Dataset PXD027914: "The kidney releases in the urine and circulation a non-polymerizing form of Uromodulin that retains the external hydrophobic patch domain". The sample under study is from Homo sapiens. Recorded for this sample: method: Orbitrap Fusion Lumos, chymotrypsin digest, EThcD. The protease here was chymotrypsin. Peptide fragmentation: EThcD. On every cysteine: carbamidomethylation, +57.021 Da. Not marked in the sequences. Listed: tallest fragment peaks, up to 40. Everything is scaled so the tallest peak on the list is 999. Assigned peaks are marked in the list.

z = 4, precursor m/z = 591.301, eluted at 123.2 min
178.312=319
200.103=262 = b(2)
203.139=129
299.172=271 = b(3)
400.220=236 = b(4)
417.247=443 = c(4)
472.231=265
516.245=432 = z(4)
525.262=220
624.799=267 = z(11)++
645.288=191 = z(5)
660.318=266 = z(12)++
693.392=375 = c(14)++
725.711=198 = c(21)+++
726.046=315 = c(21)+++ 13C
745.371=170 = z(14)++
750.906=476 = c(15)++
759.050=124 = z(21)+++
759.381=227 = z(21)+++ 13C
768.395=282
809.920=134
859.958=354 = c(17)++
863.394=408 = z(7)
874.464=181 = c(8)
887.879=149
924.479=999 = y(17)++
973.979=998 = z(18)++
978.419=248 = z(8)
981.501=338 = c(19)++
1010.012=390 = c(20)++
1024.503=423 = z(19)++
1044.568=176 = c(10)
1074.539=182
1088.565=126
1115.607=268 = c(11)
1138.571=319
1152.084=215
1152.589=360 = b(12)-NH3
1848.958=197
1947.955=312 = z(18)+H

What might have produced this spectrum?
AQVTDVDKAVAAAKDAFENGRW, 99%

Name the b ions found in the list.
b2, b3 and b4.